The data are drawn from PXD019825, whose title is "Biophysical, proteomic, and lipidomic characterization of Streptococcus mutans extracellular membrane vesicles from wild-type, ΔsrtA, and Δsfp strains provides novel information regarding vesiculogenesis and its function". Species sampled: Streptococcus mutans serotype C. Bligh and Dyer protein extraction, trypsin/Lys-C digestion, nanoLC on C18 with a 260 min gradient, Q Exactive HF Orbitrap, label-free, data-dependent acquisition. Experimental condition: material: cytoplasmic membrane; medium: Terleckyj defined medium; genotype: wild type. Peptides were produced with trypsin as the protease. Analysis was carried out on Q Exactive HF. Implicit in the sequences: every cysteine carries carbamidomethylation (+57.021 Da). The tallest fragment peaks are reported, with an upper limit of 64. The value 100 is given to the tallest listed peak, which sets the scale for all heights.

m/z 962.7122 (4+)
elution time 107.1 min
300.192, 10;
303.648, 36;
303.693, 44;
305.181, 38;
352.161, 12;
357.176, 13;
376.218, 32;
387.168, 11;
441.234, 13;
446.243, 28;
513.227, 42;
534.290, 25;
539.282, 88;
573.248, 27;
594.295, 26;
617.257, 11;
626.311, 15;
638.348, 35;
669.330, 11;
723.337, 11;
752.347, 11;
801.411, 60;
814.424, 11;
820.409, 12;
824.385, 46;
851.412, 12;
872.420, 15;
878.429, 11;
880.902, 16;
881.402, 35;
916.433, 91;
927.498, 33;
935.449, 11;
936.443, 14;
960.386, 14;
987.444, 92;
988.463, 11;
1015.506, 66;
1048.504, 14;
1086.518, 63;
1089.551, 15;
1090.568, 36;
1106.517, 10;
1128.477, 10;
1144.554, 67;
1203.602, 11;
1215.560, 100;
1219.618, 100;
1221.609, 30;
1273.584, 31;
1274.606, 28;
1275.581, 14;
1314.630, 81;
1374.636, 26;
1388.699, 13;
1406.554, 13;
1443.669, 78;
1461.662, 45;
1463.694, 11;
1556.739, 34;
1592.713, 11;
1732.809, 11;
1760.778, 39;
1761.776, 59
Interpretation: LSENEIKIYEPASGAELGSVPAMSTEEVDYVYASAK
Posterior probability: 90%
PTMs: none | Formula: C169H263N39O61S | Theoretical neutral mass: 3846.8397 Da | Bond coverage: 18 of 35 | Organism: Streptococcus mutans | Neutral mass: 3846.820 Da
Assignments: 305.181 [y3] | 376.218 [y4] | 539.282 [y5] | 638.348 [y6] | 801.411 [y7] | 916.433 [y8] | 1015.506 [y9] | 1144.554 [y10] | 1273.584 [y11] | 1374.636 [y12] | 1461.662 [y13] | 1592.713 [y14] | 1760.778 [y16] | 880.902 [y16 2+] | 573.248 [b5] | 814.424 [b7] | 927.498 [b8] | 1090.568 [b9] | 1219.618 [b10] | 1443.669 [y13-H2O] | 357.176 [internal NEI] | 387.168 [internal PAMS] | 513.227 [internal PASGAE] | 534.290 [internal KIYE] | 617.257 [internal PAMSTE] | 1761.776 [y16 isotope]